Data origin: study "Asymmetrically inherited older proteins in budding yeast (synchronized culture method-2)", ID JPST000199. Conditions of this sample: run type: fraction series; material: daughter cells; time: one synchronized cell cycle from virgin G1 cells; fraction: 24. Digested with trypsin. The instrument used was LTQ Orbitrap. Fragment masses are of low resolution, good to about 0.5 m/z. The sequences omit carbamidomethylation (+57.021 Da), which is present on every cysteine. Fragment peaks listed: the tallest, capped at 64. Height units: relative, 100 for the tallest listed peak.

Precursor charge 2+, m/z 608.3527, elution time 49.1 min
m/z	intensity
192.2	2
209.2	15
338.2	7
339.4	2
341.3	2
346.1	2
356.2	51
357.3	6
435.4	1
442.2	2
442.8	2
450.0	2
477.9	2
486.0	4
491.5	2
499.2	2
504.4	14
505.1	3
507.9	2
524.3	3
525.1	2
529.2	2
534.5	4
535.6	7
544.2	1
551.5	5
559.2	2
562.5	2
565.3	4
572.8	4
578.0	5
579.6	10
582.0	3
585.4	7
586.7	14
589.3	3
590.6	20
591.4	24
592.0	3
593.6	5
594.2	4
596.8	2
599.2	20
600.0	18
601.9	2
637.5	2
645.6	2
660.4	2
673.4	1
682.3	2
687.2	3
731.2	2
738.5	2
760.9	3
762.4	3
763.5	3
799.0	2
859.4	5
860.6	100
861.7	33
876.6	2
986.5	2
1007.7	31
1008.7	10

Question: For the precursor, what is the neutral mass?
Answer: With 1.00728 as the proton mass, (m/z − 1.00728) × 2 = 1214.691 Da.

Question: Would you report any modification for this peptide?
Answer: Yes, the following: a heavy SILAC label on R11.

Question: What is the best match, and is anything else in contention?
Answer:
1. AHFPAITPLSR(+6.02)	99%

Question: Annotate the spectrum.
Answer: 763.5 is y7; 860.6 is y8; 1007.7 is y9; 504.4 is y9²⁺; 209.2 is b2; 356.2 is b3; 524.3 is b5; 637.5 is b6; 738.5 is b7; 338.2 is b3-H2O; 599.2 is p-H2O²⁺; 357.3 is b3+i; 861.7 is y8+i; 1008.7 is y9+i

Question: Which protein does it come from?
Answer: Putative RNA-binding protein involved in heterochromatin assembly (NRP1, P32770), residues 446 to 456.

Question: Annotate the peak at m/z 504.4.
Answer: m/z 504.4 is due to y9²⁺, that is, the last 9 residues (FPAITPLSR), charge 2+.

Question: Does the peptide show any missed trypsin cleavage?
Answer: No.